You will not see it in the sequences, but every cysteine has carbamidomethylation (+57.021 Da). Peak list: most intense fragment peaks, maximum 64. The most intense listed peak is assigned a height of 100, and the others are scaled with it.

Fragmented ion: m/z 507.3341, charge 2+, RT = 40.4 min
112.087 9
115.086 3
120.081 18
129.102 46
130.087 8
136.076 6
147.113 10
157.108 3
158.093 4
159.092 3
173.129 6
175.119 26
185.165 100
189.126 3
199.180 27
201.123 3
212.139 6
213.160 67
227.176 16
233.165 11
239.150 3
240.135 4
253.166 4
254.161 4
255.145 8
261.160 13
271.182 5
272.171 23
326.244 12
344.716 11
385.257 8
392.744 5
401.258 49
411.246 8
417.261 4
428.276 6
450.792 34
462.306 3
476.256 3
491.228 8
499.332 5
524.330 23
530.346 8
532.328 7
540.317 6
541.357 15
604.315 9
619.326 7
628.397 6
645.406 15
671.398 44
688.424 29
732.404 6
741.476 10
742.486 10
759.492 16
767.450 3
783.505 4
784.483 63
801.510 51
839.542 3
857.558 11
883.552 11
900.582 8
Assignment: LVLFLRPR
ID confidence: near certain, 99%
Modifications: none
Share of listed intensity explained: 70%
Observed mass: 1012.654 Da
Assigned peaks: 112.087 (Imm-R-NH3), 120.081 (Imm-F), 157.108 (y1-H2O), 158.093 (y1-NH3), 175.119 (y1), 185.165 (a2), 213.160 (b2), 233.165 (internal LF-CO), 254.161 (y2-H2O), 255.145 (y2-NH3), 261.160 (internal LF), 271.182 (y4^2), 272.171 (y2), 326.244 (b3), 344.716 (y5^2), 392.744 (y6-NH3^2), 401.258 (y6^2), 411.246 (y3-NH3), 417.261 (internal FLR), 428.276 (y3), 450.792 (y7^2), 524.330 (y4-NH3), 530.346 (internal LFLR), 541.357 (y4), 671.398 (y5-NH3), 688.424 (y5), 784.483 (y6-NH3), 801.510 (y6), 839.542 (b7), 883.552 (y7-NH3), 900.582 (y7)

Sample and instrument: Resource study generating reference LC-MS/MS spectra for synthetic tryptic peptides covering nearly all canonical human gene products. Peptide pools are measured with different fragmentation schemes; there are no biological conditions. Recorded for this sample: run type: standard. Fragmentation technique: HCD. Source: synthetic peptides.